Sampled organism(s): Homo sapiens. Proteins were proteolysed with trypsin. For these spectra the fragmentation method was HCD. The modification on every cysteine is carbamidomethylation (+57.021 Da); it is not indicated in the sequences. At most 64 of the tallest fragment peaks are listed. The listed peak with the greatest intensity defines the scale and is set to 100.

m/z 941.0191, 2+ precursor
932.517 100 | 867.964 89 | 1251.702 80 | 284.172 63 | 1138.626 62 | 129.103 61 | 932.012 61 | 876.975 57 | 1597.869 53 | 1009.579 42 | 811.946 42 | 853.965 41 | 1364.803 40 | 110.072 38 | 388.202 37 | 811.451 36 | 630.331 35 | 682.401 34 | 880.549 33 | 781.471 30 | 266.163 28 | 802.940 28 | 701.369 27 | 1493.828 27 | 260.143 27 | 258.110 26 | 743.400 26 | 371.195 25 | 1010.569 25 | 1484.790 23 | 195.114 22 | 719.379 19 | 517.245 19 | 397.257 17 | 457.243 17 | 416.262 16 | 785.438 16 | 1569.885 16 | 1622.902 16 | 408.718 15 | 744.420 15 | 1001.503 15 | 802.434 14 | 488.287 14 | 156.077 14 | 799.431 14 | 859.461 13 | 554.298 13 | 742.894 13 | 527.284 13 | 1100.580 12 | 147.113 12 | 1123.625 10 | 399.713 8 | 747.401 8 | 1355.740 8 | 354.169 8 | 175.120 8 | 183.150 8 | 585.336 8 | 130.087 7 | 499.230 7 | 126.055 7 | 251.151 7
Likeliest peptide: MKQEILEEVVRELHK
Assignment confidence: firm, 98%
Lower-ranked matches: none found
Backbone bonds with an ion: 13 of 14 | From protein: Ena/VASP-like protein (EVL, Q9UI08) | Taxon: Homo sapiens | Neutral mass: 1880.024 Da | Order not shown by the fragments: M1-K2
Assignments: 110.07 -> imm H, 129.10 -> y1-H2O, 130.09 -> y1-NH3, 147.11 -> y1, 251.15 -> internal LH, 258.11 -> internal QE, 260.14 -> b2, 266.16 -> y2-H2O, 284.17 -> y2, 371.20 -> internal QEI, 388.20 -> b3, 397.26 -> y3, 499.23 -> b4-H2O, 517.25 -> b4, 630.33 -> b5, 682.40 -> y5, 742.89 -> b12++, 781.47 -> y6, 799.43 -> b13++, 802.94 -> y13-NH3++, 811.45 -> y13++, 811.95 -> y13++ isotope, 859.46 -> b14-NH3++, 867.96 -> b14++, 932.01 -> prec-H2O++, 932.52 -> prec-H2O++ isotope, 1001.50 -> b8, 1009.58 -> y8, 1138.63 -> y9, 1251.70 -> y10, 1355.74 -> b11, 1364.80 -> y11, 1484.79 -> b12, 1493.83 -> y12, 1597.87 -> b13